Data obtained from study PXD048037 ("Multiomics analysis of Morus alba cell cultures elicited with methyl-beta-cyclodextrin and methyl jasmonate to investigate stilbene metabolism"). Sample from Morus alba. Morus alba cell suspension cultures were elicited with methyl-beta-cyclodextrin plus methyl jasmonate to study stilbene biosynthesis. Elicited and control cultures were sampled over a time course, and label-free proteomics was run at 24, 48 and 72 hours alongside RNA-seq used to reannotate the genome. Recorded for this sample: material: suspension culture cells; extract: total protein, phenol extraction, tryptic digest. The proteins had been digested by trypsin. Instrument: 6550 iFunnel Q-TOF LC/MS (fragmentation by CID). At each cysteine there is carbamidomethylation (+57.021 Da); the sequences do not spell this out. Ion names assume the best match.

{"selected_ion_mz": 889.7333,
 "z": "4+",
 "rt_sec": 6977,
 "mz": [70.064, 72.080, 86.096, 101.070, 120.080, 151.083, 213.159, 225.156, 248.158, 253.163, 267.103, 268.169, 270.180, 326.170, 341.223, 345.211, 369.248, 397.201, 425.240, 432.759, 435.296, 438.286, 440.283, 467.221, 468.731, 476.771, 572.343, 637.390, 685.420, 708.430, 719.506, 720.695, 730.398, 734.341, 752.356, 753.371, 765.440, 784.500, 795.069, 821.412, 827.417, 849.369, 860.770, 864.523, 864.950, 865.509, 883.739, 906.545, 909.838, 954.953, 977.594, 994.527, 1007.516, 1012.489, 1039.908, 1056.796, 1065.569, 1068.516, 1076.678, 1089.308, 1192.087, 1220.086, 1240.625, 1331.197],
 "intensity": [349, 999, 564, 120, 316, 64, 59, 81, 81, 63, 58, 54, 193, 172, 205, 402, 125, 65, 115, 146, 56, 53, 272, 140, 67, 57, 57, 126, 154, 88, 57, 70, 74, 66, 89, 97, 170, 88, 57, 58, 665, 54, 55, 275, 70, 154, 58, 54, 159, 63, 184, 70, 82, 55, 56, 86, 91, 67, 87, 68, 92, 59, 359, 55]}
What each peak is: 70.06: immonium P, 72.08: immonium V, 86.10: immonium L/I, 101.07: immonium Q, 120.08: immonium F, 213.16: int. LV, 248.16: y2, 270.18: b3, 326.17: int. PID, 345.21: y3, 369.25: b4, 425.24: int. PIDV, 440.28: b5, 467.22: int. PPGNT, 572.34: y5, 637.39: int. PIDVIV, 685.42: y6, 765.44: b8, 784.50: y7, 864.52: b9, 977.59: b10, 1007.52: y18++, 1076.68: b11, 1192.09: y22++, 1240.63: y23++
Proposed peptides:
- VGLVAPIDVIVPPGNTGLDPSQTSFFQVLNIPTK with a sodium ion in place of a proton (+21.982 Da); the site is not settled - low
Observed mass: 3554.904 Da